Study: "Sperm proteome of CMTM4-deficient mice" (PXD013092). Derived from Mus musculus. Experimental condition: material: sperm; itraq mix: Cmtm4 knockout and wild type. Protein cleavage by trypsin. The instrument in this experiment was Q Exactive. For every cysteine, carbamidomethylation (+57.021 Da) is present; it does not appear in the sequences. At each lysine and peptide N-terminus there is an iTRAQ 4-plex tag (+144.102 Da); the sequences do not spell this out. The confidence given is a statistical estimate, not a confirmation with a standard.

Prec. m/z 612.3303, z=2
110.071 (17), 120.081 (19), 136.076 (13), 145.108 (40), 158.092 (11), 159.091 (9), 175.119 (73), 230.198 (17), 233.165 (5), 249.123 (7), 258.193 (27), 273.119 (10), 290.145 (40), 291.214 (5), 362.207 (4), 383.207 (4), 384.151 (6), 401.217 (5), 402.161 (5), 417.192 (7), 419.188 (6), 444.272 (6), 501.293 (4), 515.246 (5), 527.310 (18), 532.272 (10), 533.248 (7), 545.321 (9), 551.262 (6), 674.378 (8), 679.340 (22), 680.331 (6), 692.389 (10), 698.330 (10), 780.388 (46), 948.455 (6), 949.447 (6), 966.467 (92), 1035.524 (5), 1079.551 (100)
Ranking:
1. LWTFLEDR, almost certain
Matched intensity: 72%
Bonds covered: 7 of 7
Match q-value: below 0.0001
Protein: Actin-histidine N-methyltransferase (Setd3, Q91WC0)
Precursor neutral mass: 1222.646 Da
Stretches of unproven order: none
Matched peaks:
966.467 → y7
175.119 → y1
780.388 → y6
290.145 → y2
145.108 → intact tag
258.193 → b1
679.340 → y5
120.081 → immonium F
527.310 → b3-H2O
230.198 → a1
158.092 → y1-NH3
692.389 → b4
532.272 → y4
273.119 → y2-NH3
545.321 → b3
159.091 → immonium W
674.378 → b4-H2O
249.123 → TF internal
419.188 → y3
949.447 → y7-NH3
948.455 → y7-H2O
444.272 → b2
515.246 → y4-NH3
402.161 → y3-NH3
362.207 → TFL internal